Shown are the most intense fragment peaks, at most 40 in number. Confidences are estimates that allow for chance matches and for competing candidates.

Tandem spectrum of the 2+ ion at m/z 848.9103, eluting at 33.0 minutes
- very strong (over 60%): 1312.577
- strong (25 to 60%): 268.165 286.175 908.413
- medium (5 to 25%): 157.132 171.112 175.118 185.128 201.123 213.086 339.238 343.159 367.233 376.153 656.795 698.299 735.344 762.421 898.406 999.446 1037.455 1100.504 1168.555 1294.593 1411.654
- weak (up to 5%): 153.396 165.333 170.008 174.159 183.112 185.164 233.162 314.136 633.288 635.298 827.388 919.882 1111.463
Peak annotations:
175.118  y1 +R
698.299  y5
898.406  y7 +SI
999.446  y8 +T
1100.504  y9 +T
1312.577  y11 +PD
656.795  y11++
1411.654  y12 +V
185.128  b2 +AL
286.175  b3 +T
268.165  b3-H2O
367.233  b4-H2O
157.132  a2
183.112  int TV-H2O
201.123  int TV
213.086  int PD
314.136  int PDT
Proposed peptide: ALTVPDTTSIYEAC[Carbamidomethyl]R - 0.99
Formula: C72H117N19O26S | Monoisotopic mass: 1695.8138 Da | Mass error: -4.6 ppm | Bonds covered: 8 of 14 | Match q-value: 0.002 | Measured neutral mass: 1695.806 Da | Order not shown by the fragments: A1-L2, P5-D6, S9-I10, Y11-C14

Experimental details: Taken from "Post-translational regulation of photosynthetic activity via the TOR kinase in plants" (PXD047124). Species of origin: Nicotiana benthamiana. Peptides were produced with trypsin as the protease. Spectra were acquired by HCD fragmentation; the instrument was Q Exactive.